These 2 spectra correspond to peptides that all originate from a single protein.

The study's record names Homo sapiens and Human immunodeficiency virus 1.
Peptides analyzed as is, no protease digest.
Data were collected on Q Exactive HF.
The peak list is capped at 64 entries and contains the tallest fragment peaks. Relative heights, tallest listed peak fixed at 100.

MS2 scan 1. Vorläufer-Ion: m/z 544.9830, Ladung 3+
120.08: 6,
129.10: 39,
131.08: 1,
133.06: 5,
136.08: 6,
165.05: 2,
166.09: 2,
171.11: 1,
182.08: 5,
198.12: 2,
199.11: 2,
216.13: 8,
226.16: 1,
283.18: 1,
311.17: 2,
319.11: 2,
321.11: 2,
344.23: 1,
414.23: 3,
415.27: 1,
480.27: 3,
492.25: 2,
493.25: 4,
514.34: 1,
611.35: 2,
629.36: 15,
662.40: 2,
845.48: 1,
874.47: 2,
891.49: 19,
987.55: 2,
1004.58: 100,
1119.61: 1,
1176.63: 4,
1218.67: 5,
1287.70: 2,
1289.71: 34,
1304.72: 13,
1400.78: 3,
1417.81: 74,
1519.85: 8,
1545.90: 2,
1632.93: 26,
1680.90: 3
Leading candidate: SKKAVDWRLFRNI
Match confidence: 0.99
Assignments: 662.40 -> y5+, 1004.58 -> y7+, 1119.61 -> y8+, 1218.67 -> y9+, 1289.71 -> y10+, 1417.81 -> y11+, 1545.90 -> y12+, 216.13 -> b2+, 344.23 -> b3+, 415.27 -> b4+, 514.34 -> b5+, 629.36 -> b6+, 987.55 -> y7-NH3+, 1400.78 -> y11-NH3+, 198.12 -> b2-H2O+, 199.11 -> b2-NH3+, 611.35 -> b6-H2O+, 1632.93 -> precursor+, 171.11 -> internal AV, 414.23 -> internal KAVD, 120.08 -> immonium F

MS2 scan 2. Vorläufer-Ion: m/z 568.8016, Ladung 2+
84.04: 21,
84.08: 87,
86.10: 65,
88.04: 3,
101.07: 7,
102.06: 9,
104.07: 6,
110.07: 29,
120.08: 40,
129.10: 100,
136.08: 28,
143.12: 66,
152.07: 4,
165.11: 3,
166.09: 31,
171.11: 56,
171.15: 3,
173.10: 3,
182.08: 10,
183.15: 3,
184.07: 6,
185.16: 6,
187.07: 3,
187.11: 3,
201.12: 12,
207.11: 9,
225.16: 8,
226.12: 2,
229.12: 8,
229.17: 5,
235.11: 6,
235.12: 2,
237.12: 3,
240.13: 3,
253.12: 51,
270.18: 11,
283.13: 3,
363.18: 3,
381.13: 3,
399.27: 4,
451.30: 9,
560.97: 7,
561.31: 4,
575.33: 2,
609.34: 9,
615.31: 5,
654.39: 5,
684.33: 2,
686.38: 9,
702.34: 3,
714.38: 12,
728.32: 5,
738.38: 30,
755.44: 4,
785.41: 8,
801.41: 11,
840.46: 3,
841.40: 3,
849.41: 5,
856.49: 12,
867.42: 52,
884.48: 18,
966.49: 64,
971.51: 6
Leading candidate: AVVEERTVSF
Match confidence: 0.99
Assignments: 166.09 -> y1+, 253.12 -> y2+, 609.34 -> y5+, 738.38 -> y6+, 867.42 -> y7+, 966.49 -> y8+, 171.11 -> b2+, 270.18 -> b3+, 785.41 -> b7+, 884.48 -> b8+, 971.51 -> b9+, 235.11 -> y2-H2O+, 849.41 -> y7-H2O+, 143.12 -> a2+, 856.49 -> a8+, 187.11 -> internal VS, 201.12 -> internal TV, 229.12 -> internal VE, 84.04 -> immonium E-H2O, 102.06 -> immonium E, 120.08 -> immonium F

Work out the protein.
Sodium-dependent phosphate transporter 1 (SLC20A1, Q8WUM9, Homo sapiens).

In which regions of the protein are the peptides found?
AVVEERTVSF (310-319), SKKAVDWRLFRNI (638-650).

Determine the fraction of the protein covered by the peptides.
The covered part amounts to 23 of 679 residues (3%).